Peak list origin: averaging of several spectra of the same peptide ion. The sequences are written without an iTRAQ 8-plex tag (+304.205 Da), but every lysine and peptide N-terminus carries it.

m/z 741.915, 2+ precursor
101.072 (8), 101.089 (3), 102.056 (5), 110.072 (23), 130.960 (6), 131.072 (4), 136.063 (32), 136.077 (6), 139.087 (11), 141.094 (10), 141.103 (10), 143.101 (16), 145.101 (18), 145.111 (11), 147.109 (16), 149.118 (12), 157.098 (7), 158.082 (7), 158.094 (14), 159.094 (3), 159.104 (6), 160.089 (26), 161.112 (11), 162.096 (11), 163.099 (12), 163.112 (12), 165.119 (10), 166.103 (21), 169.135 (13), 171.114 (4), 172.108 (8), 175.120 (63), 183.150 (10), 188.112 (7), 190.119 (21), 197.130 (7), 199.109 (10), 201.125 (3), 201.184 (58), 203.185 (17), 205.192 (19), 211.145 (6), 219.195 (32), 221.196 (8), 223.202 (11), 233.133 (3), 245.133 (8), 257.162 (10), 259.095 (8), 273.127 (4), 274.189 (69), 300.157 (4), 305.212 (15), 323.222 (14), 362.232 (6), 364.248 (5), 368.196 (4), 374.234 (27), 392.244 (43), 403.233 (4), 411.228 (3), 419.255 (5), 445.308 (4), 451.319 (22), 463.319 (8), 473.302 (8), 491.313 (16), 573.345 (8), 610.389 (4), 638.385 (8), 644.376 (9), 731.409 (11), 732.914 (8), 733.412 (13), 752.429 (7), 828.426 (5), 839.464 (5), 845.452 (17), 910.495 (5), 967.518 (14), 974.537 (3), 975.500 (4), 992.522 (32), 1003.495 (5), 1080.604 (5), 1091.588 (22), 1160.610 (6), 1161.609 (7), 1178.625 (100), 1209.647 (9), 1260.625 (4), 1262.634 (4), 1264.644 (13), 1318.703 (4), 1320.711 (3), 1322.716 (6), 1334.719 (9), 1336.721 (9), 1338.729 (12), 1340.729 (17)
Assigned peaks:
175.120  y1 +R
274.189  y2 +V
403.233  y3 +E
573.345  y5 +GL
644.376  y6 +A
731.409  y7 +S
845.452  y8 +N
992.522  y9 +F
1091.588  y10 +V
392.244  b1 +S
491.313  b2 +V
638.385  b3 +F
752.429  b4 +N
839.464  b5 +S
910.495  b6 +A
967.518  b7 +G
1080.604  b8 +L
1209.647  b9 +E
158.094  y1-NH3
257.162  y2-NH3
828.426  y8-NH3
975.500  y9-NH3
473.302  b2-H2O
364.248  a1
463.319  a2
610.389  a3
732.914  precursor-H2O^2
733.412  precursor-NH3^2
300.157  internal GLE
102.056  imm. E
305.212  intact tag
159.094  y1-NH3 iso1
Rank 1: SVFNSAGLEVR
Estimated confidence: secure, 99%
Monoisotopic mass: 1481.8145 Da; Explained intensity: 35%; Backbone bonds with an ion: 10 of 10; Protein match: Aspartate aminotransferase (aspC, P00509); Protein positions: 135-145; Species: Escherichia coli

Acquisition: Source organism: Escherichia coli. The technique used to fragment the peptides was HCD.